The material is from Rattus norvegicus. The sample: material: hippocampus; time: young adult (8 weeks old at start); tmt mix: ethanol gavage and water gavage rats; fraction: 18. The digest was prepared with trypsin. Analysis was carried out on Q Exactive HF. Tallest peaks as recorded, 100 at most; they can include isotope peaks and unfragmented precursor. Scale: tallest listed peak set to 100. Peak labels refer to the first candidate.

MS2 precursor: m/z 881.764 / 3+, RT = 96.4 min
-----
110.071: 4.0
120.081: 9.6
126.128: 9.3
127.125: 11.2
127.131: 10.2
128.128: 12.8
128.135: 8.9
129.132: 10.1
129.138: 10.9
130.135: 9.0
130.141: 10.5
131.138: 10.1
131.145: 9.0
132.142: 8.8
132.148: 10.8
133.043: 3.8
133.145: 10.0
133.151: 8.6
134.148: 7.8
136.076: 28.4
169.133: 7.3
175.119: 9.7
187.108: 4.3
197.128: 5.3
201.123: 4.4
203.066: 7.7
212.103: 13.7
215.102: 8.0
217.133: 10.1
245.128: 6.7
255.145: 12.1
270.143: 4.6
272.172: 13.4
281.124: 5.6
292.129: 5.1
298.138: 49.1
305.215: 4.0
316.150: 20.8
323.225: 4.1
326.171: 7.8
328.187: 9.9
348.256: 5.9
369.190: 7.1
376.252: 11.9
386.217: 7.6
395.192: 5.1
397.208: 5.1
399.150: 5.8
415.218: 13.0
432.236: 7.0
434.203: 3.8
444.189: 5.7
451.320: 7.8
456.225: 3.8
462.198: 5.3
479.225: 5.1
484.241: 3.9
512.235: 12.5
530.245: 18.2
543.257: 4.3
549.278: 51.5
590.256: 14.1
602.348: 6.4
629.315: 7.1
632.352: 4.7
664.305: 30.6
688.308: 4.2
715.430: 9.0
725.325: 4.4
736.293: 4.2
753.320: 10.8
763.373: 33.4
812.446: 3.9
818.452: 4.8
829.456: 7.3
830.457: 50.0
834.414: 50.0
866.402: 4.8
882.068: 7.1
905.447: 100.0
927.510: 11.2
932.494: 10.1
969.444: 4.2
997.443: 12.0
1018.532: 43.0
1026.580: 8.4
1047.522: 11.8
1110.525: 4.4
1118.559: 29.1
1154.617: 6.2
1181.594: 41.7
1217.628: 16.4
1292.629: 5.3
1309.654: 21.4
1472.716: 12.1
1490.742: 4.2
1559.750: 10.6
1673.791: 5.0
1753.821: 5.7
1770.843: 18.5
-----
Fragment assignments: 905.447 y8, 549.278 y4, 834.414 y7, 298.138 b3-18, 1018.532 y9, 1181.594 y10, 763.373 y6, 664.305 y5, 136.076 Y immonium, 1309.654 y11, 316.150 b3, 1770.843 y15, 530.245 b5, 590.256 int(PNSYQ), 212.103 int(PN), 272.172 y2, 415.218 b4, 128.128 reporter, 512.235 b5-18, 255.145 y2-17, 1472.716 y12, 127.125 reporter, 129.138 reporter, 132.148 reporter, 753.320 int(PNSYQY), 1559.750 y13, 130.141 reporter, 127.131 reporter, 131.138 reporter, 217.133 int(PF-28), 129.132 reporter, 133.145 reporter, 328.187 int(LVD), 175.119 y1, 120.081 F immonium, 126.128 reporter, 131.145 reporter, 130.135 reporter, 128.135 reporter, 132.142 reporter, 133.151 reporter, 215.102 int(VD), 134.148 reporter, 203.066 b2, 386.217 y3, 169.133 int(VP-28), 369.190 y3-17, 629.315 b6, 245.128 int(PF), 1753.821 y15-17, 197.128 int(VP), 1292.629 y11-17, 462.198 int(PNSY), 397.208 b4-18, 292.129 int(YQ), 1673.791 y14, 201.123 int(SL), 187.108 int(VD-28), 543.257 int(PFPNS), 456.225 int(PFPN)
Sequences that fit:
#1 DSLVDVPFPNSYQYIAAVDYNPR [very high, 99%]
Mods: none; Observed mass: 2642.270 Da